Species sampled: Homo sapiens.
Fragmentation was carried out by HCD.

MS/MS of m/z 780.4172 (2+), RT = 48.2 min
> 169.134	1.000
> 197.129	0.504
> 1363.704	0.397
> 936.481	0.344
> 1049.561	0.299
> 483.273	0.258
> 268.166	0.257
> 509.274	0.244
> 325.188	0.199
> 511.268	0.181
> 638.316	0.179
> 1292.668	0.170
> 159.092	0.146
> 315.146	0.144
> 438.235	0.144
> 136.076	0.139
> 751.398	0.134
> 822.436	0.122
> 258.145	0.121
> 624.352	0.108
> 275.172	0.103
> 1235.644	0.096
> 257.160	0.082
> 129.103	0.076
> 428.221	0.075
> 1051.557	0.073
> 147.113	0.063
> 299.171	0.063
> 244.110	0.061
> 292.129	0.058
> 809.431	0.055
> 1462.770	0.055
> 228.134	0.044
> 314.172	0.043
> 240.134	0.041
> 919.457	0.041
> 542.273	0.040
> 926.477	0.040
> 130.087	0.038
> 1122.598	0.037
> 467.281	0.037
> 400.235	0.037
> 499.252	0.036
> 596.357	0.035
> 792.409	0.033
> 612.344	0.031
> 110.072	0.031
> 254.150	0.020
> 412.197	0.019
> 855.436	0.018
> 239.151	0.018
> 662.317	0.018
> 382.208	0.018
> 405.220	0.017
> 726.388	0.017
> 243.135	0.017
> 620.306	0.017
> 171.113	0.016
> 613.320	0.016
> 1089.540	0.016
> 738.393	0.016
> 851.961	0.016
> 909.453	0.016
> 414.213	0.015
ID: PVAGWINALEAYQK
Reliability: 0.99
Elemental formula: C73H110N18O20
Monoisotopic mass: 1558.8144 Da
Precursor mass error: +3.5 ppm
Source protein: Cytosolic non-specific dipeptidase (CNDP2, Q96KP4)
Protein positions: 136-149
Residues the ladder does not order: none
Peak labels:
y(1)-18: 129.10
y(1)-17: 130.09
imm Y: 136.08
y(1): 147.11
imm W: 159.09
a(2): 169.13
internal-VA: 171.11
b(2): 197.13
internal-IN: 228.13
internal-LE: 243.14
internal-GW: 244.11
y(2)-18: 257.16
y(2)-17: 258.15
b(3): 268.17
y(2): 275.17
internal-YQ: 292.13
internal-INA: 299.17
internal-ALE: 314.17
internal-AGW: 315.15
b(4): 325.19
internal-WIN: 414.21
y(3): 438.24
a(5): 483.27
y(4): 509.27
b(5): 511.27
a(6): 596.36
y(5)-18: 620.31
b(6): 624.35
y(5): 638.32
b(7): 738.39
y(6): 751.40
b(8)-17: 792.41
b(8): 809.43
y(7): 822.44
y(8)-17: 919.46
y(8): 936.48
y(9): 1049.56
b(10): 1051.56
b(11): 1122.60
y(10): 1235.64
y(11): 1292.67
y(12): 1363.70
y(13): 1462.77